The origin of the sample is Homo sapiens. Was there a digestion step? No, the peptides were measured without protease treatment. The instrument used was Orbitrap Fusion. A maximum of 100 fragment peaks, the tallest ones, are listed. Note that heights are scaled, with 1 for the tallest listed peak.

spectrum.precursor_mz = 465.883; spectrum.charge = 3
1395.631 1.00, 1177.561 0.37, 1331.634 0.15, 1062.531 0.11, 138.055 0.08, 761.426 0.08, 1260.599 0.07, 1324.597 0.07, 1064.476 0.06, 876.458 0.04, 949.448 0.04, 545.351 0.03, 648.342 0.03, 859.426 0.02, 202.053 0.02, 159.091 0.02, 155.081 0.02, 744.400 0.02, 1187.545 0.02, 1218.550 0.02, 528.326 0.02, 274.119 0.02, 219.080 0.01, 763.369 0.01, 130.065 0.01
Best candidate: AM[Oxidation]DWDSETRRL
Reliability: 99%
Elemental formula: C57H90N18O21S | Theoretical neutral mass: 1394.6249 Da | Bond coverage: 6 of 10 | Protein: Ubiquitin carboxyl-terminal hydrolase 4 (USP4, Q13107) | Neutral mass: 1394.627 Da | Order not shown by the fragments: S6-E7, T8-L11
Ions assigned:
mz,ion
155.081,b2-CH4SO
159.091,immonium W
219.080,b2
528.326,y4-NH3
545.351,y4
744.400,y6-NH3
761.426,y6
859.426,y7-NH3
876.458,y7
1062.531,y8
1177.561,y9
1260.599,y10-CH4SO
1324.597,y10
1395.631,parent